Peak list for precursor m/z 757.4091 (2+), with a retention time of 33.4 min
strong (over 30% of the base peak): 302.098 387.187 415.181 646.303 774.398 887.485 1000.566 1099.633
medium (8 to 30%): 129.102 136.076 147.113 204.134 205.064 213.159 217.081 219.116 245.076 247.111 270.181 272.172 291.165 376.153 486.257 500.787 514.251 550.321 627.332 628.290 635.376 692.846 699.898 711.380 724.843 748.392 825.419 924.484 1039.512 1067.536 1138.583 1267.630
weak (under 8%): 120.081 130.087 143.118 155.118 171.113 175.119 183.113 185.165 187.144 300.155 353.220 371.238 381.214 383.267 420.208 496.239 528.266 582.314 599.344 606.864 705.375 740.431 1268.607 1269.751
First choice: DEGLVLIKPEESGK (prob. 99%)
Modified residues: none; Formula: C66H112N16O24; Error: +0.1 ppm; Backbone bonds with an ion: 12 of 13; Neutral mass: 1512.804 Da
Annotated peaks: 129.102 is y1-H2O, 130.087 is y1-NH3, 143.118 is GL-CO internal, 147.113 is y1, 171.113 is GL internal, 185.165 is LV-CO internal, 204.134 is y2, 213.159 is LV internal, 217.081 is a2, 245.076 is b2, 270.181 is GLV internal, 291.165 is y3, 300.155 is EGL internal, 302.098 is b3, 383.267 is GLVL internal, 387.187 is a4, 415.181 is b4, 420.208 is y4, 486.257 is a5, 496.239 is b5-H2O, 500.787 is y9^2, 514.251 is b5, 550.321 is y10^2, 599.344 is a6, 606.864 is y11^2, 627.332 is b6, 628.290 is y6-H2O, 635.376 is y12^2, 646.303 is y6, 699.898 is y13^2, 774.398 is y7, 887.485 is y8, 1000.566 is y9, 1099.633 is y10, 1269.751 is y12
Probable second peptide in the scan: M[Oxidation]VEVDVNPQDVPR (2+), giving 175.119 is y1, 247.111 is b2, 272.172 is y2, 371.238 is y3, 376.153 is b3, 711.380 is y6, 825.419 is y7, 924.484 is y8, 1039.512 is y9, 1138.583 is y10, 1267.630 is y11

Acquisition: Enzyme used for proteolysis: trypsin. Fragmentation: HCD.